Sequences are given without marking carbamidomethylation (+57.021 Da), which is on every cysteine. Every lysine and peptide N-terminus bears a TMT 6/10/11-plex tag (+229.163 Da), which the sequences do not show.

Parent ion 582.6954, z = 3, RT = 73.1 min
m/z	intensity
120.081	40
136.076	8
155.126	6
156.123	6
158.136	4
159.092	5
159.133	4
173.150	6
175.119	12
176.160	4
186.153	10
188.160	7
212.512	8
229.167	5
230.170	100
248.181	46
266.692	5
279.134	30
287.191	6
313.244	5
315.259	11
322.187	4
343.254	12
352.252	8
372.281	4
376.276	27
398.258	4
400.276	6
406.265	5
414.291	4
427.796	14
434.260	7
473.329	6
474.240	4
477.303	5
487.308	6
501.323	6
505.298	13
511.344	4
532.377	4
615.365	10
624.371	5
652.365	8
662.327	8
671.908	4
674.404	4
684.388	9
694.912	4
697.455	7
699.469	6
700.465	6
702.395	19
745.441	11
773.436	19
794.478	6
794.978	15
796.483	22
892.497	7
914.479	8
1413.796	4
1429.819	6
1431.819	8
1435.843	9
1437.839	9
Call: LASYLDKVK with a sodium ion in place of a proton (+21.982 Da); the site is not settled (40%) / none of these (60%)
Annotation:
120.081	40	n/a
136.076	8	immonium Y
155.126	6	n/a
156.123	6	n/a
158.136	4	n/a
159.092	5	n/a
159.133	4	n/a
173.150	6	n/a
175.119	12	n/a
176.160	4	n/a
186.153	10	n/a
188.160	7	n/a
212.512	8	n/a
229.167	5	n/a
230.170	100	cleaved tag
248.181	46	n/a
266.692	5	n/a
279.134	30	n/a
287.191	6	n/a
313.244	5	n/a
315.259	11	a1
322.187	4	n/a
343.254	12	b1
352.252	8	n/a
372.281	4	n/a
376.276	27	y1
398.258	4	n/a
400.276	6	n/a
406.265	5	n/a
414.291	4	b2
427.796	14	n/a
434.260	7	n/a
473.329	6	a3
474.240	4	n/a
477.303	5	n/a
487.308	6	n/a
501.323	6	b3
505.298	13	n/a
511.344	4	n/a
532.377	4	n/a
615.365	10	n/a
624.371	5	n/a
652.365	8	n/a
662.327	8	n/a
671.908	4	n/a
674.404	4	n/a
684.388	9	n/a
694.912	4	n/a
697.455	7	n/a
699.469	6	n/a
700.465	6	n/a
702.395	19	n/a
745.441	11	n/a
773.436	19	n/a
794.478	6	n/a
794.978	15	n/a
796.483	22	n/a
892.497	7	n/a
914.479	8	b6
1413.796	4	n/a
1429.819	6	n/a
1431.819	8	n/a
1435.843	9	n/a
1437.839	9	n/a

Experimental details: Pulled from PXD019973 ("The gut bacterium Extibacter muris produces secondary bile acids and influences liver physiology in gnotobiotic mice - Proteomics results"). Material from Mus musculus was analysed. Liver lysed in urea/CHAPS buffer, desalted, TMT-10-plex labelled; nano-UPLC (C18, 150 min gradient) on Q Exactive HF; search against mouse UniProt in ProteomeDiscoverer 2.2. Experimental condition: material: liver. The peptides come from proteins digested with trypsin. Data were collected on Q Exactive HF.